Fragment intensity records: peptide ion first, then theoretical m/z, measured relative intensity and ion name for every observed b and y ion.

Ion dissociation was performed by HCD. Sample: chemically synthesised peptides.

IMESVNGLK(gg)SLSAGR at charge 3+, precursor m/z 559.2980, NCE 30
175.119   8 [y1]
232.140   11 [y2]
245.132   32 [b2]
303.178   16 [y3]
374.174   6 [b3]
390.210   53 [y4]
416.735   19 [y7(2+)]
473.277   6 [y8(2+)]
501.788   13 [y9(2+)]
503.294   30 [y5]
558.810   39 [y10(2+)]
560.275   2 [b5]
590.326   100 [y6]
608.344   13 [y11(2+)]
643.842   3 [b11(2+)]
651.860   32 [y12(2+)]
716.381   48 [y13(2+)]
781.901   37 [y14(2+)]
832.464   54 [y7]
844.423   3 [b8]
945.548   8 [y8]
1002.569   31 [y9]
1116.612   25 [y10]
1302.712   3 [y12]

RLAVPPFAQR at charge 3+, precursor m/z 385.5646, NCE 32
175.119   20 [y1]
270.192   3 [b2]
303.178   4 [y2]
309.672   9 [y5(2+)]
341.230   31 [b3]
358.198   8 [y6(2+)]
374.215   18 [y3]
440.298   100 [b4]
521.283   28 [y4]
618.336   69 [y5]
715.389   6 [y6]

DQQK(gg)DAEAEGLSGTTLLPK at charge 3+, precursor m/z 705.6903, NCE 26
147.113   6 [y1]
244.093   18 [b2]
244.166   47 [y2]
357.250   11 [y3]
372.151   7 [b3]
408.745   2 [y8(2+)]
465.202   7 [b7(2+)]
470.334   3 [y4]
500.720   10 [b8(2+)]
558.319   2 [y11(2+)]
565.241   7 [b9(2+)]
571.381   5 [y5]
593.752   22 [b10(2+)]
614.289   6 [b4]
650.294   11 [b11(2+)]
672.429   8 [y6]
693.810   6 [b12(2+)]
729.316   4 [b5]
729.451   55 [y7]
800.353   4 [b6]
816.483   100 [y8]
872.460   10 [y16(2+)]
929.396   11 [b7]
929.567   13 [y9]
936.489   13 [y17(2+)]
986.588   36 [y10]
1000.433   11 [b8]
1115.631   9 [y11]
1129.476   9 [b9]
1299.581   3 [b11]

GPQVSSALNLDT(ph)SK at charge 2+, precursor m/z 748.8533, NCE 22
147.113   6 [y1]
155.081   4 [b2]
234.145   12 [y2]
283.140   27 [b3]
382.208   50 [b4]
415.159   6 [y3]
469.241   23 [b5]
530.186   11 [y4]
556.273   7 [b6]
627.310   16 [b7]
643.270   10 [y5]
671.816   4 [y12(2+)]
720.343   9 [y13(2+)]
757.313   37 [y6]
854.437   5 [b9]
870.397   30 [y7]
941.434   25 [y8]
967.521   6 [b10]
1028.466   42 [y9]
1082.548   8 [b11]
1115.498   100 [y10]
1214.566   39 [y11]
1342.625   5 [y12]

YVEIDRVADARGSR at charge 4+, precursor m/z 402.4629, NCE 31
175.119   2 [y1]
263.139   2 [b2]
273.659   100 [y5(2+)]
319.172   3 [y3]
329.853   2 [y9(3+)]
405.890   3 [y11(3+)]
416.225   2 [y8(2+)]
448.904   18 [y12(3+)]
449.233   11 [b12(3+)]
481.927   15 [y13(3+)]

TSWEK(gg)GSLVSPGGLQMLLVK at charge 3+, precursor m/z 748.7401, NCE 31
147.113   12 [y1]
189.087   11 [b2]
246.181   8 [y2]
359.265   7 [y3]
375.166   2 [b3]
451.281   5 [y8(2+)]
472.349   5 [y4]
502.246   2 [b8(2+)]
504.209   4 [b4]
528.318   100 [y10(2+)]
551.780   1 [b9(2+)]
571.834   32 [y11(2+)]
595.296   4 [b10(2+)]
603.390   7 [y5]
731.448   10 [y6]
746.347   7 [b5]
803.368   2 [b6]
844.532   4 [y7]
890.400   6 [b7]
901.554   21 [y8]
935.527   2 [y17(2+)]
958.575   25 [y9]
1003.484   16 [b8]
1055.628   59 [y10]
1102.553   9 [b9]
1142.660   28 [y11]
1189.585   7 [b10]
1241.729   4 [y12]

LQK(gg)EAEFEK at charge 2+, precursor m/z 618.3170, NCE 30
147.113   20 [y1]
242.150   37 [b2]
276.155   12 [y2]
423.224   21 [y3]
480.743   1 [b7(2+)]
484.288   19 [b3]
497.746   17 [y7(2+)]
552.266   14 [y4]
561.775   37 [y8(2+)]
613.330   3 [b4]
623.304   29 [y5]
684.367   2 [b5]
752.346   47 [y6]
813.410   4 [b6]
960.479   4 [b7]
994.484   100 [y7]
1089.521   3 [b8]
1122.543   7 [y8]